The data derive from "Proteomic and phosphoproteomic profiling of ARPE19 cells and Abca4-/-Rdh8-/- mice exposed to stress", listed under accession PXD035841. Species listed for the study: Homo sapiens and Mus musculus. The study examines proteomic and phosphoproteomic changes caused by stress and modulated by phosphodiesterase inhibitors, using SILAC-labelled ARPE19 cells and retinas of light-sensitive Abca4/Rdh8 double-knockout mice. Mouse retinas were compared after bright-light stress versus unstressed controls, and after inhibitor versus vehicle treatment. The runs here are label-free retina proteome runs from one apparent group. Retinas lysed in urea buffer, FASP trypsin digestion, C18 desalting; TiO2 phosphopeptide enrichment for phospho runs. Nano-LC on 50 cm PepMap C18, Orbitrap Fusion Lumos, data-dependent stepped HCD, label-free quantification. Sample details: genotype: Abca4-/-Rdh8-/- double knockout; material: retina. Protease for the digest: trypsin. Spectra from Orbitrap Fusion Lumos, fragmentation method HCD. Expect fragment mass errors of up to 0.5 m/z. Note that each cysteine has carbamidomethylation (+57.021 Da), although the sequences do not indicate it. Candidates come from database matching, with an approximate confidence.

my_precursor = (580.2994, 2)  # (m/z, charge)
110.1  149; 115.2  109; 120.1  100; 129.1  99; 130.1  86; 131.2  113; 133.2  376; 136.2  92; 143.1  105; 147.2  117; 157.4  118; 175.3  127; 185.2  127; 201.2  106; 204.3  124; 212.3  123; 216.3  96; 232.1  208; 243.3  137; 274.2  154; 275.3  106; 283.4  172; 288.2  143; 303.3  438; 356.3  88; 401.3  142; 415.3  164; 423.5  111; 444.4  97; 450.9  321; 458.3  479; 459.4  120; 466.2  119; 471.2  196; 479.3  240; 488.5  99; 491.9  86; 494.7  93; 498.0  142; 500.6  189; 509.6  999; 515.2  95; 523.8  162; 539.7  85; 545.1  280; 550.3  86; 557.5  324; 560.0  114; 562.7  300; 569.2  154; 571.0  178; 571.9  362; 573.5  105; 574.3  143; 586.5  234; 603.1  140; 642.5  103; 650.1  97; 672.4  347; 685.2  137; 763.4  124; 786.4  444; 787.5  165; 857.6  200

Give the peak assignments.
175.3 y1, 288.2 y2, 401.3 y3, 458.3 y4, 557.5 y5, 672.4 y6, 786.4 y7, 857.6 y8, 509.6 y9++, 545.1 y10++, 143.1 b2, 303.3 b3, 603.1 b6, 356.3 b4-H2O, 471.2 b5-NH3, 115.2 a2, 459.4 y4 iso1, 787.5 y7 iso1

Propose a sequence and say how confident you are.
AACANDVGLLR
Probability correct: 99%

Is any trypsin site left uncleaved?
Zero missed sites.

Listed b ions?
b2, b3 and b6.

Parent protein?
Ankyrin repeat domain-containing protein 33B (Ankrd33b, Q3U0L2, Mus musculus), residues 88 to 98.

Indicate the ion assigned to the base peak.
mz=509.6; ion=y9++; description=the last 9 residues (CANDVGLLR), charge 2+